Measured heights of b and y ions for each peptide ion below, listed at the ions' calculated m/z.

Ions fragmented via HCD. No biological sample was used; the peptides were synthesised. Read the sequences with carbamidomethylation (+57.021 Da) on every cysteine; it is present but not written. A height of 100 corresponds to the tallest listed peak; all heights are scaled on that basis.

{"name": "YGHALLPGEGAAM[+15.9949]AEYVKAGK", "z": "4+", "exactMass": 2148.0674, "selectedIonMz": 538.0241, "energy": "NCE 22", "mz": [147.11, 204.13, 271.64, 275.17, 328.18, 333.20, 338.18, 361.85, 376.71, 385.53, 397.72, 403.27, 404.54, 405.22, 429.19, 433.24, 447.56, 469.74, 498.25, 498.91, 502.33, 506.76, 533.77, 536.61, 542.27, 542.28, 569.29, 574.30, 577.80, 606.31, 642.81, 655.36, 665.40, 670.83, 678.32, 699.34, 747.87, 794.44, 809.43, 865.48, 938.47, 995.49], "ab": [1, 1, 1, 1, 6, 1, 1, 2, 8, 2, 1, 1, 5, 5, 1, 2, 2, 13, 5, 100, 1, 4, 15, 4, 26, 26, 1, 2, 6, 36, 1, 44, 2, 7, 1, 19, 18, 1, 3, 1, 2, 1], "ann": ["y1", "y2", "b5++", "y3", "b6++", "y6++", "y9+++", "y10+++", "b7++", "y11+++", "y7++", "y4", "y12+++", "b8++", "b4", "y8++", "y13+++", "b9++", "b10++", "y15+++", "y5", "y9++", "b11++", "y16+++", "b5", "y10++", "b12++", "y17+++", "y11++", "y12++", "b13++", "b6", "y6", "y13++", "b14++", "y14++", "y15++", "y7", "b8", "y8", "b9", "b10"]}

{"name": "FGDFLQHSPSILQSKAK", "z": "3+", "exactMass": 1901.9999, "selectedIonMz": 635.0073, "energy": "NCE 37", "mz": [147.11, 205.10, 218.15, 320.12, 346.24, 433.28, 561.34, 598.34, 674.42, 787.50, 874.54, 878.47, 932.43, 971.59, 1058.62, 1195.68], "ab": [21, 32, 23, 100, 14, 41, 37, 17, 48, 14, 15, 13, 16, 80, 46, 31], "ann": ["y1", "b2", "y2", "b3", "y3", "y4", "y5", "y11++", "y6", "y7", "y8", "y16++", "b8", "y9", "y10", "y11"]}

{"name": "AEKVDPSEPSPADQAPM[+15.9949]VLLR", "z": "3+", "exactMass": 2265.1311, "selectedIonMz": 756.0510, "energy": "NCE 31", "mz": [175.12, 201.09, 288.20, 329.18, 372.73, 401.29, 408.24, 428.25, 428.71, 477.23, 500.36, 520.75, 529.79, 543.28, 613.83, 640.33, 647.39, 657.35, 662.31, 705.87, 726.34, 727.36, 744.44, 761.85, 770.40, 815.48, 856.40, 862.44, 943.54, 953.46, 1040.49, 1058.57, 1129.60, 1208.58, 1226.66, 1313.69, 1323.61, 1410.74, 1451.66, 1522.70], "ab": [13, 4, 9, 5, 54, 10, 6, 12, 1, 3, 10, 3, 1, 36, 50, 4, 6, 5, 4, 13, 4, 9, 100, 6, 1, 26, 38, 2, 12, 1, 19, 13, 7, 3, 11, 2, 5, 2, 1, 3], "ann": ["y1", "b2", "y2", "b3", "y6++", "y3", "y7++", "b4", "b8++", "b9++", "y4", "b10++", "y9++", "b5", "y11++", "b6", "y5", "y12++", "b13++", "y13++", "b14++", "b7", "y6", "b15++", "y14++", "y7", "b8", "y16++", "y8", "b9", "b10", "y9", "y10", "b12", "y11", "y12", "b13", "y13", "b14", "b15"]}

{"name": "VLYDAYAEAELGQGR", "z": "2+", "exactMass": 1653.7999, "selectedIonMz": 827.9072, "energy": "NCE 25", "mz": [175.12, 213.16, 232.14, 360.20, 376.22, 417.22, 491.25, 530.30, 547.27, 562.29, 582.79, 659.35, 721.83, 725.35, 730.38, 778.37, 796.39, 859.43, 925.43, 930.46, 996.47, 1093.53, 1125.51, 1164.56, 1238.59, 1279.59, 1295.62, 1423.67, 1442.65, 1480.70, 1555.74], "ab": [3, 38, 12, 8, 7, 38, 14, 24, 1, 26, 1, 29, 18, 14, 52, 4, 11, 63, 8, 100, 7, 78, 8, 30, 4, 43, 2, 1, 38, 1, 1], "ann": ["y1", "b2", "y2", "y3", "b3", "y4", "b4", "y5", "y10++", "b5", "y11++", "y6", "y13++", "b6", "y7", "y14++", "b7", "y8", "b8", "y9", "b9", "y10", "b10", "y11", "b11", "y12", "b12", "b13", "y13", "b14", "y14"]}

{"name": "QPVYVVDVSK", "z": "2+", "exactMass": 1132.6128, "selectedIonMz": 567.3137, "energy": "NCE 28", "mz": [147.11, 226.12, 234.14, 325.19, 333.21, 405.22, 448.24, 454.76, 503.28, 547.31, 646.38, 809.44, 908.51, 987.51, 1005.56], "ab": [12, 1, 28, 3, 26, 8, 31, 6, 6, 100, 93, 68, 38, 3, 2], "ann": ["y1", "b2", "y2", "b3", "y3", "y7++", "y4", "y8++", "y9++", "y5", "y6", "y7", "y8", "b9", "y9"]}

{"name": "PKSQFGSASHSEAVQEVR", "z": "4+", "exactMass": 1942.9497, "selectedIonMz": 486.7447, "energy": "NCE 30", "mz": [157.10, 175.12, 226.15, 266.15, 274.19, 294.66, 313.19, 315.68, 343.17, 372.18, 403.23, 415.19, 438.87, 441.25, 514.25, 527.77, 531.29, 557.77, 571.28, 588.31, 606.80, 616.31, 622.29, 630.36, 645.34, 650.32, 657.81, 678.83, 701.39, 707.34, 732.37, 752.36, 771.37, 830.44, 917.47], "ab": [7, 23, 17, 7, 47, 6, 3, 3, 7, 9, 53, 14, 14, 5, 33, 11, 100, 6, 13, 5, 14, 9, 28, 17, 6, 37, 89, 49, 20, 21, 4, 9, 5, 11, 21], "ann": ["b3++", "y1", "b2", "y4++", "y2", "b5++", "b3", "y5++", "b10+++", "b11+++", "y3", "b12+++", "b13+++", "b4", "b10++", "y9++", "y4", "b11++", "y10++", "b5", "y11++", "y17+++", "b12++", "y5", "b6", "y12++", "b13++", "y13++", "y6", "b14++", "b7", "y14++", "b15++", "y7", "y8"]}

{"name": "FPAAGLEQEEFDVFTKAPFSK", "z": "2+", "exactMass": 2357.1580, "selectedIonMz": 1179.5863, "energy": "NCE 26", "mz": [234.14, 245.13, 316.17, 387.20, 478.27, 549.30, 557.31, 677.40, 686.35, 778.45, 814.41, 925.51, 943.45, 1022.01, 1024.58, 1139.61, 1415.72], "ab": [7, 4, 7, 7, 100, 51, 14, 17, 20, 14, 4, 16, 7, 6, 18, 6, 5], "ann": ["y2", "b2", "b3", "b4", "y4", "y5", "b6", "y6", "b7", "y7", "b8", "y8", "b9", "y18++", "y9", "y10", "y12"]}

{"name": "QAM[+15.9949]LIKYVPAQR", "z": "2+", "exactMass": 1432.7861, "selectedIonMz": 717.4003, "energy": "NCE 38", "mz": [175.12, 200.10, 303.18, 347.14, 351.20, 374.21, 431.25, 460.22, 471.27, 487.79, 570.34, 617.85, 733.40, 861.49, 974.58, 1087.66], "ab": [27, 16, 4, 28, 8, 6, 4, 8, 58, 2, 30, 4, 82, 100, 43, 23], "ann": ["y1", "b2", "y2", "b3", "b6++", "y3", "y7++", "b4", "y4", "y8++", "y5", "y10++", "y6", "y7", "y8", "y9"]}

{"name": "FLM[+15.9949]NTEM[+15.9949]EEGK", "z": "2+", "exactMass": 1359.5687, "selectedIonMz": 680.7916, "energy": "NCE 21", "mz": [147.11, 204.13, 261.16, 408.20, 550.72, 607.26, 953.39, 1100.42], "ab": [30, 40, 28, 37, 100, 41, 50, 49], "ann": ["y1", "y2", "b2", "b3", "y9++", "y10++", "y8", "y9"]}

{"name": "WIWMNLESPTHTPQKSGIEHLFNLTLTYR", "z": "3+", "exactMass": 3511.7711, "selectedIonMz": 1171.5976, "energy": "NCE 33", "mz": [175.12, 300.17, 486.25, 639.35, 653.36, 766.45, 797.38, 844.42, 880.49, 1009.05, 1027.56, 1059.57, 1128.10, 1140.64, 1227.15, 1270.67, 1277.70, 1406.74, 1448.75, 1514.27, 1663.88], "ab": [27, 100, 52, 10, 16, 12, 9, 20, 27, 40, 58, 19, 12, 61, 33, 27, 35, 23, 22, 16, 15], "ann": ["y1", "b2", "b3", "y10++", "y5", "y6", "b13++", "b6", "y7", "y17++", "y8", "y18++", "y19++", "y9", "y21++", "y22++", "y10", "y11", "y25++", "y26++", "y14"]}